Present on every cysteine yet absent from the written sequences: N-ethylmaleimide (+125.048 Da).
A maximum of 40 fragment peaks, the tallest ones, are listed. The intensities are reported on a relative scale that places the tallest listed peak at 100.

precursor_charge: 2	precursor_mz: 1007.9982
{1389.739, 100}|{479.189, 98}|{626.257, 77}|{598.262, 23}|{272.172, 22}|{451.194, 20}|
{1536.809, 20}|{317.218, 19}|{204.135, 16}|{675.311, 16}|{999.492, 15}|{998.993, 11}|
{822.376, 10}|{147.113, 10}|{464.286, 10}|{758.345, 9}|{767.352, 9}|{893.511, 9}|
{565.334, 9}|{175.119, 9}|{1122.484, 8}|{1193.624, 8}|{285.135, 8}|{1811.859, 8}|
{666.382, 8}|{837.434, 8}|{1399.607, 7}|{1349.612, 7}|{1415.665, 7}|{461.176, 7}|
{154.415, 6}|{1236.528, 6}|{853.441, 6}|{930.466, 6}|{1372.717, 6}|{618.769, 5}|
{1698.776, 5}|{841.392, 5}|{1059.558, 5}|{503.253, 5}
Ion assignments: 147.113 y1, 204.135 y2, 285.135 int(HF), 317.218 y3, 451.194 a4, 461.176 b4-H2O, 464.286 y4, 479.189 b4, 565.334 y5, 598.262 a5, 618.769 b11++, 626.257 b5, 666.382 y6, 675.311 b12++, 767.352 b14-H2O++, 822.376 b7, 837.434 y15++, 893.511 y8, 930.466 y17++, 998.993 precursor-H2O++, 999.492 precursor-NH3++, 1122.484 b10, 1193.624 y11, 1236.528 b11, 1349.612 b12, 1372.717 y13-NH3, 1389.739 y13, 1536.809 y14, 1698.776 b15, 1811.859 b16
Candidate: [Delta:H(2)C(2)]-EGEHFPVNADNLTTFLGK (0.85) or other (0.15)
Precursor error: +1.1 ppm | Share of listed intensity explained: 87% | Bonds covered: 13 of 17 | Protein's organism: Drosophila melanogaster | Precursor neutral mass: 2013.982 Da

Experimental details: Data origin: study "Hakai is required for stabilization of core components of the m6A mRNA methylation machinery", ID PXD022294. Species: Drosophila melanogaster. Recorded for this sample: strain: S2R+; material: cells; genotype: control knockdown (lacZ dsRNA). Enzymatic digestion was performed using trypsin. The peptide ions were fragmented by HCD; the mass spectrometer was Q Exactive Plus.